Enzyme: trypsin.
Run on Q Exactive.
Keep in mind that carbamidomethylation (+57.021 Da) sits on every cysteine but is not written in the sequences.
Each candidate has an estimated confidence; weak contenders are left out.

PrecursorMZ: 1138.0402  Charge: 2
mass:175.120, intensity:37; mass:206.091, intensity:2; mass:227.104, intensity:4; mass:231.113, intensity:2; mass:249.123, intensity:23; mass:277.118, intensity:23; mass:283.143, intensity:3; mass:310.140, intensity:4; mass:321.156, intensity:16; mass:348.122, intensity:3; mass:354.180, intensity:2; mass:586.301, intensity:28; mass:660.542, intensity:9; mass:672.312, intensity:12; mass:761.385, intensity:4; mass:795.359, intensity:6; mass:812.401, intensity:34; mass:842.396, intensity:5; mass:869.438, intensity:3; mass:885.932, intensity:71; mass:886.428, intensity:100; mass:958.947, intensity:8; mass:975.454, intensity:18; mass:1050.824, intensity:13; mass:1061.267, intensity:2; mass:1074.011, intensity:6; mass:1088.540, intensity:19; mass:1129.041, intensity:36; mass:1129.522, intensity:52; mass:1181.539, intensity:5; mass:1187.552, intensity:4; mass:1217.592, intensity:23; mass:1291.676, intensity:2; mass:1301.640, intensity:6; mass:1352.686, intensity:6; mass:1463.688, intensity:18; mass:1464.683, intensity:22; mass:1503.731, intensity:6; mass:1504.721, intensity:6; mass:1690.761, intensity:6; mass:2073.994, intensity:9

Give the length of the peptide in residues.
17 residues.

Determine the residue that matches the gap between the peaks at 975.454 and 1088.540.
Gap of 113.086 observed, consistent with residue mass 113.084 for leucine or isoleucine (L/I).

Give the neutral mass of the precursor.
2274.066 Da, obtained as 2 × (m/z − 1.00728).

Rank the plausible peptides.
EFIDSYFREIYPETFYR (0.99)

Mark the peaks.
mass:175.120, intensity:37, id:y1; mass:206.091, intensity:2, id:none; mass:227.104, intensity:4, id:internal-PE; mass:231.113, intensity:2, id:none; mass:249.123, intensity:23, id:a2; mass:277.118, intensity:23, id:b2; mass:283.143, intensity:3, id:none; mass:310.140, intensity:4, id:none; mass:321.156, intensity:16, id:y2-NH3; mass:348.122, intensity:3, id:none; mass:354.180, intensity:2, id:none; mass:586.301, intensity:28, id:y4; mass:660.542, intensity:9, id:none; mass:672.312, intensity:12, id:none; mass:761.385, intensity:4, id:none; mass:795.359, intensity:6, id:y6-NH3; mass:812.401, intensity:34, id:y6; mass:842.396, intensity:5, id:none; mass:869.438, intensity:3, id:none; mass:885.932, intensity:71, id:y13 2+; mass:886.428, intensity:100, id:y13 2+ M+1; mass:958.947, intensity:8, id:none; mass:975.454, intensity:18, id:y7; mass:1050.824, intensity:13, id:none; mass:1061.267, intensity:2, id:none; mass:1074.011, intensity:6, id:none; mass:1088.540, intensity:19, id:y8; mass:1129.041, intensity:36, id:precursor-H2O 2+; mass:1129.522, intensity:52, id:precursor-NH3 2+; mass:1181.539, intensity:5, id:none; mass:1187.552, intensity:4, id:b9; mass:1217.592, intensity:23, id:y9; mass:1291.676, intensity:2, id:none; mass:1301.640, intensity:6, id:none; mass:1352.686, intensity:6, id:none; mass:1463.688, intensity:18, id:b11; mass:1464.683, intensity:22, id:b11 M+1; mass:1503.731, intensity:6, id:y11-NH3; mass:1504.721, intensity:6, id:none; mass:1690.761, intensity:6, id:none; mass:2073.994, intensity:9, id:none

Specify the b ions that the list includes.
b2, b9 and b11.

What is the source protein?
Hyperosmolality-gated Ca2+ permeable channel 3.1 (OSCA3.1, Q9C8G5), residues 210 to 226; the same sequence is also encoded elsewhere (other genes: 2).

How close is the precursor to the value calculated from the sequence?
Theoretical m/z = 1138.0389, thus error = +1.1 ppm.